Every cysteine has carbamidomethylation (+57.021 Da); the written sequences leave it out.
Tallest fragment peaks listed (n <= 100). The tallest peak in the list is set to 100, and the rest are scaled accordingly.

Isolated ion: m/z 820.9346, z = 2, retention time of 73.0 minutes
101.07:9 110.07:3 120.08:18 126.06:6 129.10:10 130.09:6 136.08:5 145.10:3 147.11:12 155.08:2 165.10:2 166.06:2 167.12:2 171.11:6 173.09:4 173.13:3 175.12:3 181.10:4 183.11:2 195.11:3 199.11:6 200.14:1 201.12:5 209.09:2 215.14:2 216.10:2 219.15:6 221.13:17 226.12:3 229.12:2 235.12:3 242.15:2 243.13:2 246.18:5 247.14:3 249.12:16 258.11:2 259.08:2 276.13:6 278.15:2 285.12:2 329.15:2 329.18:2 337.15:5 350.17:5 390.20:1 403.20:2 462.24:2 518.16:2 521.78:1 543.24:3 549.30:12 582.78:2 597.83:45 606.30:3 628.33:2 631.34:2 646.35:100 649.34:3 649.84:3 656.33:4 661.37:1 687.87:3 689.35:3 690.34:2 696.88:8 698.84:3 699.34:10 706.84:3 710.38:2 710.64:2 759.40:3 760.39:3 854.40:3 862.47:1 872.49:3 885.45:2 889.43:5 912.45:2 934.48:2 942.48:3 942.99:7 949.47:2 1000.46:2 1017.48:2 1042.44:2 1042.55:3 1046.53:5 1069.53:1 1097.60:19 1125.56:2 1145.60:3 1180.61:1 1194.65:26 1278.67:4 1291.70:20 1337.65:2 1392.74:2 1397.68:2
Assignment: TFTPPPQLQQ(deam)QQVK (0.35) / TFTPPPQLQQQQ(deam)VK (0.30) / TFTPPPQLQQQ(deam)QVK (0.30)
These differ only in where the modification sits.
Protein match: Small proline-rich protein 3 (SPRR3, Q9UBC9)
Protein positions: 9-22
Precursor neutral mass: 1639.855 Da
Explained peaks, taking the likeliest candidate:
101.07,Q immonium
120.08,F immonium
129.10,y1-H2O
130.09,y1-NH3
147.11,y1
167.12,int. PP-CO
171.11,int. TP-CO
181.10,int. TP-H2O
195.11,int. PP
199.11,int. TP
221.13,a2
226.12,int. PQ
242.15,int. QL
246.18,y2
249.12,b2
258.11,int. QQ(deam)
350.17,b3
549.30,y9^2+
597.83,y10^2+
631.34,y5
646.35,y11^2+
661.37,int. PPPQLQ
687.87,y12-H2O^2+
696.88,y12^2+
759.40,y6
872.49,y7
1097.60,y9
1194.65,y10
1291.70,y11
1392.74,y12

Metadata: Organism(s): Homo sapiens. Recorded for this sample: material: saliva; clinical group: healthy; fraction: 2. The experiment used HCD for fragmentation.